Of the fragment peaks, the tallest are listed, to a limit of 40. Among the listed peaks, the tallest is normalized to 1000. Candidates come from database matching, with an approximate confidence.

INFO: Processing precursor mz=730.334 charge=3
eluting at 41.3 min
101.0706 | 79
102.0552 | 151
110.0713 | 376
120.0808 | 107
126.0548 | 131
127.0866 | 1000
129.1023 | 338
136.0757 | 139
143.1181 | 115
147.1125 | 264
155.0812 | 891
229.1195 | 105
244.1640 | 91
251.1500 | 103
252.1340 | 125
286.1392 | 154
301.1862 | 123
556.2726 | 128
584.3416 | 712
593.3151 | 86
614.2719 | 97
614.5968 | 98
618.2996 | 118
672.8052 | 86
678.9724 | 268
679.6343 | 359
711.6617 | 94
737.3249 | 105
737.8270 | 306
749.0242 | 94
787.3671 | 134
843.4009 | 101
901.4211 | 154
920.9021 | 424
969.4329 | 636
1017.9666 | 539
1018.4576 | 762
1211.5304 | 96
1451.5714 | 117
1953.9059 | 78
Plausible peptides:
* GPPPPPGDEN[Deamidated]REMDDPSVGPK, 0.90
PTMs: deamidation on N10
Calculated monoisotopic mass: 2187.9743 Da
Cleavages seen: 8 of 20
Measured neutral mass: 2187.980 Da
Order not shown by the fragments: G1-P2, P5-D8, E9-D15, P16-V18
Annotated peaks: 147.1125: y1; 244.1640: y2; 301.1862: y3; 584.3416: y6; 737.8270: y13++; 920.9021: y17++; 969.4329: y18++; 678.9724: y19+++; 155.0812: b2; 252.1340: b3; 129.1023: y1-H2O; 614.2719: b12-NH3++; 127.0866: a2; 102.0552: immonium E

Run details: Sample from Homo sapiens. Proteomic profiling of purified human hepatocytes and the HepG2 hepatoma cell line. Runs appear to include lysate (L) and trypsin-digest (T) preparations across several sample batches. Experimental condition: method: Q Exactive, LC-MS/MS. Protein digestion was performed with trypsin. The experiment used HCD for fragmentation.